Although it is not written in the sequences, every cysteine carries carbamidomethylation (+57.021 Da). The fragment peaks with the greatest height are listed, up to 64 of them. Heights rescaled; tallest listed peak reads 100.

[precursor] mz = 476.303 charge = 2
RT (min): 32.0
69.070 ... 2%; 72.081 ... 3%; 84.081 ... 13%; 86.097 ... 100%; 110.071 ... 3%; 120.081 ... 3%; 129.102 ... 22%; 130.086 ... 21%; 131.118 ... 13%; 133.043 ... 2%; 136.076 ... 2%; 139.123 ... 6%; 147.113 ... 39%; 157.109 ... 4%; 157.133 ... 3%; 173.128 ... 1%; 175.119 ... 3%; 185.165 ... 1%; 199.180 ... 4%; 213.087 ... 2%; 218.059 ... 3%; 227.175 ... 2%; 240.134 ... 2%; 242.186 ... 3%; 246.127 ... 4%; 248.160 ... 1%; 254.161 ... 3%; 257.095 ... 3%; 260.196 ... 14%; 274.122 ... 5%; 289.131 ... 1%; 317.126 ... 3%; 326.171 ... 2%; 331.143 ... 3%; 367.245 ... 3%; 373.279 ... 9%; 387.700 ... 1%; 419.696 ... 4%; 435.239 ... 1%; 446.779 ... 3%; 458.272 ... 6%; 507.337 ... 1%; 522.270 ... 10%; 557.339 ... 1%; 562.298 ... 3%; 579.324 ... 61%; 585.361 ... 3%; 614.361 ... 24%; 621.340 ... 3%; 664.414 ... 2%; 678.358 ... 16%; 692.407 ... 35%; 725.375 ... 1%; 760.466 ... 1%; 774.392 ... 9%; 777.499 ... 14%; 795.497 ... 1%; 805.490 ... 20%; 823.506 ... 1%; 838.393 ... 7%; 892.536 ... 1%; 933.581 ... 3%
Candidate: RPLPDILK, confident, 99%
Mods: none
Elemental formula: C44H78N12O11
Cleavages seen: 6 of 7
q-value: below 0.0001
Protein match: K Homology domain-containing protein (SMACR_06322, A0A8S9A2Y0)
Position in protein: 157-164
Taxon: Sordaria macrospora
Fragment assignments: 84.081 (imm K-NH3) | 86.097 (imm L/I) | 129.102 (y(1)-H2O+) | 130.086 (y(1)-NH3+) | 147.113 (y(1)+) | 199.180 (int. IL-CO) | 213.087 (int. PD) | 227.175 (int. IL) | 242.186 (y(2)-H2O+) | 254.161 (b(2)+) | 260.196 (y(2)+) | 326.171 (int. LPD) | 367.245 (b(3)+) | 373.279 (y(3)+) | 562.298 (b(5)-NH3+) | 579.324 (b(5)+) | 585.361 (y(5)+) | 664.414 (a(6)+) | 692.407 (b(6)+) | 777.499 (a(7)+) | 795.497 (y(7)+) | 805.490 (b(7)+)
Another precursor seems to contribute: ICGVSIM(ox)R (2+), giving 175.119 (y(1)+) | 274.122 (b(2)+) | 331.143 (b(3)+) | 435.239 (y(3)+) | 522.270 (y(4)+) | 621.340 (y(5)+) | 678.358 (y(6)+) | 838.393 (y(7)+)

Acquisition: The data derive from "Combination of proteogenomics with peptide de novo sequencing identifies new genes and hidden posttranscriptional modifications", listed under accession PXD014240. The sample was prepared from Sordaria macrospora. Experimental condition: strain: R19027 (wild type); genotype: wild type; genome: PRJNA391581; material: mycelium; time: 7 days; medium: BMM liquid medium; method: trypsin digestion, pH 8. Enzymatic digestion was performed using trypsin.